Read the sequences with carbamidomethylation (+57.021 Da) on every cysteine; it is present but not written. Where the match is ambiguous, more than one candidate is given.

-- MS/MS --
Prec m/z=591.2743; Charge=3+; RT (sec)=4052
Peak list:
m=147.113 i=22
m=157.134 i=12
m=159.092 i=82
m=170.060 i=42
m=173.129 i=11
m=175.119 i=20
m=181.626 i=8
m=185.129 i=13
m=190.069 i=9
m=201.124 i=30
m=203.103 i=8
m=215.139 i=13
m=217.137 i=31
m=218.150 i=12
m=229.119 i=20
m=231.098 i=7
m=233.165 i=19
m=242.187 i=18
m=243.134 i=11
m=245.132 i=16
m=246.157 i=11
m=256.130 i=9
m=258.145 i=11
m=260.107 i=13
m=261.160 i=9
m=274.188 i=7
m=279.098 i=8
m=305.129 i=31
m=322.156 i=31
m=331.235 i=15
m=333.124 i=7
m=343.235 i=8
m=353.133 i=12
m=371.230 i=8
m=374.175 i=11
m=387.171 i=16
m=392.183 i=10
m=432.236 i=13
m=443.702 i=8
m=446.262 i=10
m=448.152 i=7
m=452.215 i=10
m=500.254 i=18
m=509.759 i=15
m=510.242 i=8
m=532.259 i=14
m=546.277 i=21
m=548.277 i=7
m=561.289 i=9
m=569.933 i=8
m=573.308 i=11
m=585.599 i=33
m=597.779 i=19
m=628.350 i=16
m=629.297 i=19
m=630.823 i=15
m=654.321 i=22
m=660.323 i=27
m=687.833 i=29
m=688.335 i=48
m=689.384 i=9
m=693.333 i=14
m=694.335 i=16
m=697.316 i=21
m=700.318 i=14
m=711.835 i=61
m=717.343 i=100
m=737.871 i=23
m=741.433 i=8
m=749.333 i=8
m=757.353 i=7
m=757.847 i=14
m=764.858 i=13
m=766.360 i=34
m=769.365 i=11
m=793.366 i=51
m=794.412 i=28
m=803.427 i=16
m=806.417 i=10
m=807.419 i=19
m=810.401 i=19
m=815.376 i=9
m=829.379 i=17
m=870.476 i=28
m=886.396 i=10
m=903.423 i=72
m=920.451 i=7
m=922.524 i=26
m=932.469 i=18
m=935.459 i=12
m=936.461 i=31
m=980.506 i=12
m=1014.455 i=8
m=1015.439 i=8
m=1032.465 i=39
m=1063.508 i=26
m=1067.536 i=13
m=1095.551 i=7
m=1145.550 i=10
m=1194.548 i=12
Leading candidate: WYDLMMENKDDLAK, 99%
Elemental formula: C78H118N18O25S2
Calculated mass: 1770.7957 Da
Precursor mass error: +3.0 ppm
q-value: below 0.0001
Order not fixed by the main ion series: none
Peaks accounted for: immonium W 159.092, y12^2 711.835, y13^2 793.366, precursor-NH3^3 585.599, a2 322.156, y2-NH3 201.124, y9 1063.508, y1 147.113, y11^2 654.321, y10^2 597.779, y8 932.469, y7 803.427, y3 331.235, y9^2 532.259, y2 218.150, y10 1194.548, y4 446.262, int YDL 392.183, y6 689.384, y5 561.289
Apparently also in the isolation window: LKPGTMIEWGNNWAR [z=3] - y1 175.119, b2 242.187, y2 246.157, y3 432.236, y4 546.277, b6 628.350, y5 660.323, y6 717.343, b7 741.433, b8 870.476, y7 903.423, y8 1032.465, y9 1145.550

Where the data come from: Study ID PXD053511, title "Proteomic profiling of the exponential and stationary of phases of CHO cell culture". Species of origin: Cricetulus griseus. Conditions of this sample: strain: CHO-K1GS (non-antibody producing); material: cell pellet; medium: CD FortiCHO with 4 mM L-glutamine; treatment: cycloheximide before harvest; dose: 100 µg/ml for 5 min; time: 96 h (exponential phase). Enzyme used for proteolysis: trypsin. The spectra come from Orbitrap Eclipse, and fragmentation was by HCD.